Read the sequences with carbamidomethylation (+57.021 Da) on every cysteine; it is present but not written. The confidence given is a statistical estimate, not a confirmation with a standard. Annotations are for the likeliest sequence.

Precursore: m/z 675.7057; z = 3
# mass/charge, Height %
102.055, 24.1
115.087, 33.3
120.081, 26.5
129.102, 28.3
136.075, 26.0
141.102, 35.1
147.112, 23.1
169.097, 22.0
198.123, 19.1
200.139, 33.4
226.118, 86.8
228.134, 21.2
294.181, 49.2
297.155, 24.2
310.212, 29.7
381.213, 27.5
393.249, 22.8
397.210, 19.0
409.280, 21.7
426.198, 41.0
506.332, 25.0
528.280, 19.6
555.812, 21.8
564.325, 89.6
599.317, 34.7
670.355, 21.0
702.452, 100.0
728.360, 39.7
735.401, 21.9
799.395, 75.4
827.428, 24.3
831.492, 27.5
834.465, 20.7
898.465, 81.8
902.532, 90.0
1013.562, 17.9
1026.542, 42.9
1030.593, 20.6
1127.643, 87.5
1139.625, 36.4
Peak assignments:
147.112  y1 +K
294.181  y2 +F
393.249  y3 +V
506.332  y4 +L
702.452  y6 +PV
831.492  y7 +Q[Deamidated]
902.532  y8 +A
1030.593  y9 +Q
1127.643  y10 +P
564.325  y10++
169.097  b2 +AP
599.317  b6
670.355  b7 +A
799.395  b8 +E
898.465  b9 +V
129.102  y1-H2O
1013.562  y9-NH3
555.812  y10-NH3++
141.102  a2
198.123  internal PQ-CO
226.118  internal PQ
297.155  internal PQA
310.212  internal PVL
381.213  internal PPSV
397.210  internal AEVP
409.280  internal PVLV
426.198  internal PQAQ[Deamidated]
528.280  internal PPSVF
102.055  immonium E
120.081  immonium F
Ranking:
1. APPSVFAEVPQAQ[Deamidated]PVLVFK (confidence 99%)
Calculated monoisotopic mass: 2024.0983 Da
Precursor mass error: -1.5 ppm
Intensity explained: 80%
Bonds covered: 13 of 18
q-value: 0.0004
Source protein: Aspartate aminotransferase, cytoplasmic (GOT1, P17174)
Measured neutral mass: 2024.095 Da

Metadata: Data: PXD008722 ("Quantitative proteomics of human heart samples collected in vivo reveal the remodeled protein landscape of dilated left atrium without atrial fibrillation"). This sample is of Homo sapiens origin. Recorded for this sample: material: right atrium biopsy; clinical group: mitral valve regurgitation; fraction: 3. Digestion protease: trypsin. Recorded with HCD fragmentation (instrument: Q Exactive).